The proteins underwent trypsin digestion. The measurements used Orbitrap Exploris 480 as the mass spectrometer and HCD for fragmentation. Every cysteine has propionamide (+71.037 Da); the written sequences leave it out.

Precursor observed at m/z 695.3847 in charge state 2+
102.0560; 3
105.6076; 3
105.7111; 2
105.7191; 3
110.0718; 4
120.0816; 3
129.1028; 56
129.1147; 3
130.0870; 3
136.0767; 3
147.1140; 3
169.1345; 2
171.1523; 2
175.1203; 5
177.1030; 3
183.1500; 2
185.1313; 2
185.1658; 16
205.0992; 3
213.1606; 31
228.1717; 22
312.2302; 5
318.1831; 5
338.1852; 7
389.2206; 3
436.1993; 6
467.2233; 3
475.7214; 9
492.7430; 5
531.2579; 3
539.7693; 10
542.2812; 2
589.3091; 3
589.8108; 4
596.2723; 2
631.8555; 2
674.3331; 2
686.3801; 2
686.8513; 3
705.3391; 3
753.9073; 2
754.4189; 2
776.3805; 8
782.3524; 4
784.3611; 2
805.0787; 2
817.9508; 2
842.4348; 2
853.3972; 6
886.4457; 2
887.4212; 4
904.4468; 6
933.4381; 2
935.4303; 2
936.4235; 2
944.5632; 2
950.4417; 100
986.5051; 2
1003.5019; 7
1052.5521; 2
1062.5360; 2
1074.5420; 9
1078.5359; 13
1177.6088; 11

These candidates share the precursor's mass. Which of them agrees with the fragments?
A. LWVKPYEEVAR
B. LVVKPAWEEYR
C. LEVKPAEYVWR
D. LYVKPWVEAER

(B)

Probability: 99%
Fragment ions: E immonium 102.0560 | R immonium 129.1147 | Y immonium 136.0767 | y1 175.1203 | a2 185.1658 | b2 213.1606 | int. VK 228.1717 | b3 312.2302 | y2 338.1852 | y3 467.2233 | y7++ 475.7214 | y8-NH3++ 531.2579 | y8++ 539.7693 | y9++ 589.3091 | y4 596.2723 | precursor-H2O++ 686.3801 | y5 782.3524 | y6 853.3972 | y7 950.4417 | y8 1078.5359 | y9 1177.6088
Probable co-eluting peptide: GFIAVQANVEDTK (2+), giving y1 147.1140 | b2 205.0992 | b3 318.1831 | b4 389.2206 | y7 776.3805 | y8 904.4468